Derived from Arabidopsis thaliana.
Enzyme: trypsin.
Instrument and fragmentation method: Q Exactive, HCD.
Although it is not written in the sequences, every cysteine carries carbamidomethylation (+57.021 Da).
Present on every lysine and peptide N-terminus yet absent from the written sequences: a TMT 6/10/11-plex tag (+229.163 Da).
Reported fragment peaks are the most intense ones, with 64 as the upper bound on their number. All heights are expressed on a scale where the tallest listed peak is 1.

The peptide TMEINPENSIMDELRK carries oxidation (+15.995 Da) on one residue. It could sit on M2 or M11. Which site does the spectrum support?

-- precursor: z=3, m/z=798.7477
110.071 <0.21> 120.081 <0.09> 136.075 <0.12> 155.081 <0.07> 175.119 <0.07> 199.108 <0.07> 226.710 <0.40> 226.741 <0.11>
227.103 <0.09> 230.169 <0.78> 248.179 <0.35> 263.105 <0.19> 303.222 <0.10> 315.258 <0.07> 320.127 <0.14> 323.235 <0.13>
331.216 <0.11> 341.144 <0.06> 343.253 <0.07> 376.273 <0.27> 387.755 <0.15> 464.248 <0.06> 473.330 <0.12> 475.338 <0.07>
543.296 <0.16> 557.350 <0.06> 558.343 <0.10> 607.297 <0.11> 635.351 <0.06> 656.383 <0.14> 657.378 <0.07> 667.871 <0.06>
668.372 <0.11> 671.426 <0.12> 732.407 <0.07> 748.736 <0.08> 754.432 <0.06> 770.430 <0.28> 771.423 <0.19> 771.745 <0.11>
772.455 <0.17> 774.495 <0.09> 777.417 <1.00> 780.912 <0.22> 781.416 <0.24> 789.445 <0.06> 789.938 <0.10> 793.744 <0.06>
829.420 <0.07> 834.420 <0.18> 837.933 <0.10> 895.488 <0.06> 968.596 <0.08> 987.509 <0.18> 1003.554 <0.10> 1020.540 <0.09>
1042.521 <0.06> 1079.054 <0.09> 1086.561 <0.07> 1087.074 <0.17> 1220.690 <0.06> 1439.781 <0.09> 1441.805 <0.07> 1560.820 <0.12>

The ion evidence from y11(2+) at 780.912, b5 at 834.420 and y11 at 1560.820 matches a modified M2 and not a modification on M11. Answer: M2 (TM(ox)EINPENSIMDELRK).

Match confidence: 99%
What each peak is: 777.417 [parent-64(3+)] | 230.169 [cleaved tag] | 770.430 [b5-64] | 376.273 [y1] | 781.416 [y11(2+) isotope] | 780.912 [y11(2+)] | 771.423 [b5-64 isotope] | 834.420 [b5] | 543.296 [b3-64] | 387.755 [y4(2+)] | 656.383 [b4-64] | 323.235 [y3(2+)] | 1560.820 [y11] | 331.216 [b1] | 607.297 [b3] | 837.933 [y12(2+)] | 1003.554 [y6-17] | 303.222 [a1] | 774.495 [y4] | 829.420 [y12-17(2+)] | 657.378 [b4-64 isotope] | 667.871 [y9(2+)] | 1042.521 [b7-18] | 1220.690 [y8] | 341.144 [NPE internal]